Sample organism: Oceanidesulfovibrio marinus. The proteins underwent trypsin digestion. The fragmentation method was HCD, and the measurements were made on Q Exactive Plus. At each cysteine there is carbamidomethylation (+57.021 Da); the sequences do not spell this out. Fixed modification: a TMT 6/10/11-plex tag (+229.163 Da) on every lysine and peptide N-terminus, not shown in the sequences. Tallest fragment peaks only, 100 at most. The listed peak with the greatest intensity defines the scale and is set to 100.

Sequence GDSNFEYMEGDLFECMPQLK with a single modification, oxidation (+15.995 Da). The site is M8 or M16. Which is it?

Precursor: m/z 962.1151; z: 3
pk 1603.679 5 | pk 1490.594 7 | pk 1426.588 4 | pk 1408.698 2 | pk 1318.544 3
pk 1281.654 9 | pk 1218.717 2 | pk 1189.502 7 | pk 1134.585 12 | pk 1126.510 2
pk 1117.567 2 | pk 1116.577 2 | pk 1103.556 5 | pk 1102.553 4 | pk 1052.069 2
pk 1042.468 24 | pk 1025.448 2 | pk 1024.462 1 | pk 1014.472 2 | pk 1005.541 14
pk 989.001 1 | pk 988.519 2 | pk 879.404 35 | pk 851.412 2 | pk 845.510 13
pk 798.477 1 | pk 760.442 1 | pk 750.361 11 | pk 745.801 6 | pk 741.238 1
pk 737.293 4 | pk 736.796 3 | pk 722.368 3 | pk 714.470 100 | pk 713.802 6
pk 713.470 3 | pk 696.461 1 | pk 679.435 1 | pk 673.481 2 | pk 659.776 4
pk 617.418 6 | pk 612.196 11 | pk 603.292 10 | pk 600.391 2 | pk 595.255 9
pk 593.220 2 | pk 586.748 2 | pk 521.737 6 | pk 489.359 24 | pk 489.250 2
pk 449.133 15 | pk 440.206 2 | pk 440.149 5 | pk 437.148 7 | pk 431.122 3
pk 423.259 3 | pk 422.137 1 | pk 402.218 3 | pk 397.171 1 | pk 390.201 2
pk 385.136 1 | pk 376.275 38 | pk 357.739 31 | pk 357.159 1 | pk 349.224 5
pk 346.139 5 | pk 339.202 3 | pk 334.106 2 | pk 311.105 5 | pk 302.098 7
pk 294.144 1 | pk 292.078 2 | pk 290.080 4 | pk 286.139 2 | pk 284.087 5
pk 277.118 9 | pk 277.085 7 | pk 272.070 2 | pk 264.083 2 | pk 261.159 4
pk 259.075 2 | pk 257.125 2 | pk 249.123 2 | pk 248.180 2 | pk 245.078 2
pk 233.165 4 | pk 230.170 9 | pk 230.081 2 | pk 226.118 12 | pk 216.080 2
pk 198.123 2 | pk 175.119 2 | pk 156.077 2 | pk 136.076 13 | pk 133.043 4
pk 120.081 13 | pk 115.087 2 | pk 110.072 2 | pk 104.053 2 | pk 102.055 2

site: M8 | peptide: GDSNFEYM[Oxidation]EGDLFECMPQLK. Modification at M8 explains y5 at 845.510, y6 at 1005.541 and y7 at 1134.585; modification at M16 does not.

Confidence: 99%
Fragment ions: 102.055 immonium E, 104.053 immonium M, 120.081 immonium F, 133.043 immonium C(cam), 136.076 immonium Y, 198.123 internal-PQ-CO, 226.118 internal-PQ, 230.170 intact tag, 233.165 internal-LF-CO, 249.123 internal-FE-CO, 259.075 internal-M[Oxidation]E-H2O, 261.159 internal-LF, 264.083 internal-CM-CO, 272.070 internal-EC-H2O, 277.085 internal-M[Oxidation]E, 277.118 internal-FE, 284.087 internal-EGD-H2O, 286.139 internal-GDL, 290.080 internal-EC, 292.078 internal-CM, 302.098 internal-EGD, 311.105 internal-YM[Oxidation], 334.106 internal-M[Oxidation]EG, 339.202 internal-PQL, 349.224 y4-NH3(2+), 357.159 internal-MPQ, 357.739 y4(2+), 376.275 y1, 390.201 internal-LFE, 402.218 b2, 422.137 internal-EYM[Oxidation]-H2O, 423.259 y5(2+), 437.148 internal-FEC, 440.149 internal-EYM[Oxidation], 449.133 internal-M[Oxidation]EGD, 489.250 b3, 489.359 y2, 600.391 y3-NH3, 603.292 b4, 617.418 y3, 696.461 y4-H2O, 714.470 y4, 722.368 a5, 750.361 b5, 845.510 y5, 851.412 a6, 879.404 b6, 988.519 y6-NH3, 1005.541 y6, 1014.472 a7, 1024.462 b7-H2O, 1025.448 b7-NH3, 1042.468 b7, 1116.577 y7-H2O, 1117.567 y7-NH3, 1134.585 y7, 1189.502 b8, 1281.654 y8, 1318.544 b9, 1426.588 b11-CH4SO, 1490.594 b11, 1603.679 b12